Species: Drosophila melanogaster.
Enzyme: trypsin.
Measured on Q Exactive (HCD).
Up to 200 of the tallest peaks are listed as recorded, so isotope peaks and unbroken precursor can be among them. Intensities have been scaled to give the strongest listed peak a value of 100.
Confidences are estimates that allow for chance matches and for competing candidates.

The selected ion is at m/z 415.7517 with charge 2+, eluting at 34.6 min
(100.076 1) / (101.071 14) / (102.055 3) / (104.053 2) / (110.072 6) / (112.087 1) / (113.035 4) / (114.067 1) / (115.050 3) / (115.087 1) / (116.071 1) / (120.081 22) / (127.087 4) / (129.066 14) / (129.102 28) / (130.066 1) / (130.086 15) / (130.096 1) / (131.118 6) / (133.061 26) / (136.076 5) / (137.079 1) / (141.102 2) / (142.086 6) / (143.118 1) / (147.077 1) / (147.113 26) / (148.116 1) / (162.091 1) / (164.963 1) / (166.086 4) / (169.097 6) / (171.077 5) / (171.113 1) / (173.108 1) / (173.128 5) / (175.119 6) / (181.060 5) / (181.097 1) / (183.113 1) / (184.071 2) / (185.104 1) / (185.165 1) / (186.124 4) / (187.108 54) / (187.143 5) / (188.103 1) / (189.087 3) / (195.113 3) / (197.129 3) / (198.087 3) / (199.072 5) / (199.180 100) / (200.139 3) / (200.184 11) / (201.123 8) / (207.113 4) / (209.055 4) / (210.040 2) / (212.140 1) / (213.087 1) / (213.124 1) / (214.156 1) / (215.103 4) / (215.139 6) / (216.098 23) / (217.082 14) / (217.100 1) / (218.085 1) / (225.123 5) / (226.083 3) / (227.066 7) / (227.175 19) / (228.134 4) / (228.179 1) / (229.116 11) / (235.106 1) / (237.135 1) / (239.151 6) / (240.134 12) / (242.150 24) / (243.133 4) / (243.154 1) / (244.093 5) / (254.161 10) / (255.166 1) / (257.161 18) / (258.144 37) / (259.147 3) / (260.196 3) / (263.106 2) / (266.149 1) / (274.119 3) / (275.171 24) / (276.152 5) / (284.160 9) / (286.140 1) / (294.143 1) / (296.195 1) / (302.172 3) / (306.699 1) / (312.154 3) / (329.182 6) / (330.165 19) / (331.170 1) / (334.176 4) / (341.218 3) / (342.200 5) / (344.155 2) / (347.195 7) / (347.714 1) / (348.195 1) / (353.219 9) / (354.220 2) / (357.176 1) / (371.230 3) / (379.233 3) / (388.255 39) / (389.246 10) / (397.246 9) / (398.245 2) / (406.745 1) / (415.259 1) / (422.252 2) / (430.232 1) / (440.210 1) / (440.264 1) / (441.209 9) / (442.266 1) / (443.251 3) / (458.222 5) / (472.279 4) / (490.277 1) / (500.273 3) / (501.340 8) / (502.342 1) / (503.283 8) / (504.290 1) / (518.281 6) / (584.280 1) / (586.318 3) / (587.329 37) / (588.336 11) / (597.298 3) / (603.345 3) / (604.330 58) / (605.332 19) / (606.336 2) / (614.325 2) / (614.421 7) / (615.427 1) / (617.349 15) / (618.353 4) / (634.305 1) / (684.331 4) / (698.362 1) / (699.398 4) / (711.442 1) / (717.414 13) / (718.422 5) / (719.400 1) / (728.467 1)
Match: LITDLQK 0.99
Formula: C37H67N9O12
Calculated monoisotopic mass: 829.4909 Da
Matched intensity: 43%
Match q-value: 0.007
Source protein: Cullin-associated NEDD8-dissociated protein 1 (Cand1, Q9VKY2)
Position in protein: 834-840
Residues the ladder does not order: none
Annotated peaks: 147.113 (y1), 275.171 (y2), 388.255 (y3), 503.283 (y4), 604.330 (y5), 717.414 (y6), 227.175 (b2), 443.251 (b4), 129.102 (y1-H2O), 130.086 (y1-NH3), 257.161 (y2-H2O), 258.144 (y2-NH3), 371.230 (y3-NH3), 586.318 (y5-H2O), 699.398 (y6-H2O), 199.180 (a2), 406.745 (prec-H2O++), 312.154 (int(ITD-H2O)), 330.165 (int(ITD)), 357.176 (int(DLQ)), 458.222 (int(TDLQ)), 101.071 (Imm-Q), 148.116 (y1 13C), 200.184 (a2 13C), 228.179 (b2 13C), 259.147 (y2-NH3 13C), 331.170 (int(ITD) 13C), 504.290 (y4 13C), 605.332 (y5 13C), 606.336 (y5 13C2), 718.422 (y6 13C)